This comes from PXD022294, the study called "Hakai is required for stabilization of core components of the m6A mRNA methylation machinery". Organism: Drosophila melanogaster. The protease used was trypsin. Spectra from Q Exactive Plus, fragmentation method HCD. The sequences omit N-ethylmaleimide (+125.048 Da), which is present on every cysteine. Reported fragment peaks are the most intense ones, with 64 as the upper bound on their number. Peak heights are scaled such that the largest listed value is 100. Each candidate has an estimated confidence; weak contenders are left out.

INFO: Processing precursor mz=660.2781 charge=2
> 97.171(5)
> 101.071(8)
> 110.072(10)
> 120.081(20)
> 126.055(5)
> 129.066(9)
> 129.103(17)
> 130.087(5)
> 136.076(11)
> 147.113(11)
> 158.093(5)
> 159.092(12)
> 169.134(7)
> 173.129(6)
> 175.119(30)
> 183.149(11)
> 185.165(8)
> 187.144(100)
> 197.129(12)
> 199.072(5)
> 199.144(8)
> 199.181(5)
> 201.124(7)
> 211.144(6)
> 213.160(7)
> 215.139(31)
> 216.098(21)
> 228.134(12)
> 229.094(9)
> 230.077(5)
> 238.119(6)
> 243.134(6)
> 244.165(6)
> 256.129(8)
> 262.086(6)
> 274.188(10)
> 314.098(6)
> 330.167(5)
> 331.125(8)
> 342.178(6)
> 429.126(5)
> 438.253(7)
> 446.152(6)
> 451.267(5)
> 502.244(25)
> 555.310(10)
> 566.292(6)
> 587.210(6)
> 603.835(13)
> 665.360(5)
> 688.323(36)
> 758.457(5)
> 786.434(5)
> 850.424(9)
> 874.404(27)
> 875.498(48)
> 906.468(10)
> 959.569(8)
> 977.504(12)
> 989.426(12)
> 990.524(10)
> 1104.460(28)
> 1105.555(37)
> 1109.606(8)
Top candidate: TNDDWWCVR
Confidence: confident
Lower-ranked matches: none
Elemental formula: C58H78N16O18S
Precursor mass error: +1.2 ppm
Matched intensity: 28%
Bonds covered: 7 of 8
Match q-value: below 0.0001
From protein: Karst, isoform E (kst, A8JNJ6)
Residues: 912-920
Species: Drosophila melanogaster
Neutral mass: 1318.542 Da
Residues whose order the peaks leave open: T1-N2
Ion assignments:
688.323: y4
175.119: y1
1104.460: y7
874.404: y5
502.244: y3
216.098: b2
989.426: y6
159.092: immonium W
274.188: y2
331.125: b3
446.152: b4
314.098: b3-NH3
429.126: b4-NH3
199.072: b2-NH3
158.093: y1-NH3
Likely also present: TIDNPIVDLYR (2+, m/z 659.85): b2 215.139, b3 330.167, y3 451.267, y4 566.292, y5 665.360, y7 875.498